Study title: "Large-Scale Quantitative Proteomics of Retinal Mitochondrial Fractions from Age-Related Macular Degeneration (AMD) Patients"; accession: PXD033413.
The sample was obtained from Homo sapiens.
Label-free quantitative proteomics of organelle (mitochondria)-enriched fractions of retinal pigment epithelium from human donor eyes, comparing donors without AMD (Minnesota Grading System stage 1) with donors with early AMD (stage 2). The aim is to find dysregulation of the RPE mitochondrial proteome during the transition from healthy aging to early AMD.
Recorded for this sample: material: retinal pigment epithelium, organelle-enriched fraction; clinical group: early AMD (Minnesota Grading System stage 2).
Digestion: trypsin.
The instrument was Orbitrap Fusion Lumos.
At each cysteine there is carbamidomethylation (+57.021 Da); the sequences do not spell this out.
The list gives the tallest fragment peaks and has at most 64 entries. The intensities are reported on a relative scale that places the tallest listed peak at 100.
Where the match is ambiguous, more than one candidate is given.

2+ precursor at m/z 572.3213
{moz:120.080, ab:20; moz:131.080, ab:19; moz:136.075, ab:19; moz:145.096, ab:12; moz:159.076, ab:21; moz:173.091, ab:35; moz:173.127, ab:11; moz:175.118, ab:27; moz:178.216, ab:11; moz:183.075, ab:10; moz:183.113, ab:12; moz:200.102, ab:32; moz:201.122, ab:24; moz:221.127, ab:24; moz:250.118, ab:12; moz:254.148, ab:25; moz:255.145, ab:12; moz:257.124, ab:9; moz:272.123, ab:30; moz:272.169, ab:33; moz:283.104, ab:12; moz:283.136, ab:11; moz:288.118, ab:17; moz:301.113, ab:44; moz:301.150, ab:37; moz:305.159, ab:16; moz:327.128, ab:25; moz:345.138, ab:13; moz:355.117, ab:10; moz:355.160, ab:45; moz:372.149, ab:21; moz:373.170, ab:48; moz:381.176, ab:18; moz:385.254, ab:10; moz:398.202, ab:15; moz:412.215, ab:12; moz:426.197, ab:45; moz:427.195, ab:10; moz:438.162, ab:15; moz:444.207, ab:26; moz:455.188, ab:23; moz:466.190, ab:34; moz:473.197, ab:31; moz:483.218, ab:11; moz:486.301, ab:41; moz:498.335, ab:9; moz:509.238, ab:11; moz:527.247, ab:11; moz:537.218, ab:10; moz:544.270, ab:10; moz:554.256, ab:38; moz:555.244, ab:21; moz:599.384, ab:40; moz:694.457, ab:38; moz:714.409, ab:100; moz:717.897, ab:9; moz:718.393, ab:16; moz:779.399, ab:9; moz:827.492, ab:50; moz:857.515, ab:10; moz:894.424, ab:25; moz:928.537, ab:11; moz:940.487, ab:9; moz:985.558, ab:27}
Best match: GTGTLDLTLPR
Confidence: firm
Not ruled out: -
Molecular formula: C49H86N14O17
Mass error: -1.3 ppm
Backbone bonds with an ion: 9 of 10
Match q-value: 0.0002
Measured neutral mass: 1142.628 Da
Matched peaks: y6 at 714.41, y7 at 827.49, y4 at 486.30, y5 at 599.38, y2 at 272.17, y1 at 175.12, y9 at 985.56, b2 at 159.08, a2 at 131.08, b5-H2O at 412.22, y2-NH3 at 255.15, b6-H2O at 527.25, y8 at 928.54, y3 at 385.25